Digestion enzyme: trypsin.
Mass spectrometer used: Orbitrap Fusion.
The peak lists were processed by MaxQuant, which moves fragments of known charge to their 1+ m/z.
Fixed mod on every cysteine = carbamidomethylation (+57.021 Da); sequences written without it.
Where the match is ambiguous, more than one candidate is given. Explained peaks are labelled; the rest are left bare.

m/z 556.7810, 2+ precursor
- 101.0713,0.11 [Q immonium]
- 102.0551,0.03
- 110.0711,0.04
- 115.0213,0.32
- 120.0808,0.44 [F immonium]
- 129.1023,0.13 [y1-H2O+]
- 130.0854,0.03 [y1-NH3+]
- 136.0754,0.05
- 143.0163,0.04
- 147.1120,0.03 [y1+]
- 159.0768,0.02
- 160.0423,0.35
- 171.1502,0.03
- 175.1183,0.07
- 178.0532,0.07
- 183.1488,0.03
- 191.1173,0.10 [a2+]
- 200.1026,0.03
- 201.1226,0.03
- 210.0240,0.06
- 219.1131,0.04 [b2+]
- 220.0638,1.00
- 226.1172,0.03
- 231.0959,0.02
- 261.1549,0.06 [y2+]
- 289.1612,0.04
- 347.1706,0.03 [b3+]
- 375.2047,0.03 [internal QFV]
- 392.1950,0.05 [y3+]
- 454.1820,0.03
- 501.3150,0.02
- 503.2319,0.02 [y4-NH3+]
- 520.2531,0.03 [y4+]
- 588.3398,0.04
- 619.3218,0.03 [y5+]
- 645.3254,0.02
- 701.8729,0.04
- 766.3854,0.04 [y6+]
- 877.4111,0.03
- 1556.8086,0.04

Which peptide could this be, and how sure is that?
FAQFVQMNK
Confidence: 0.99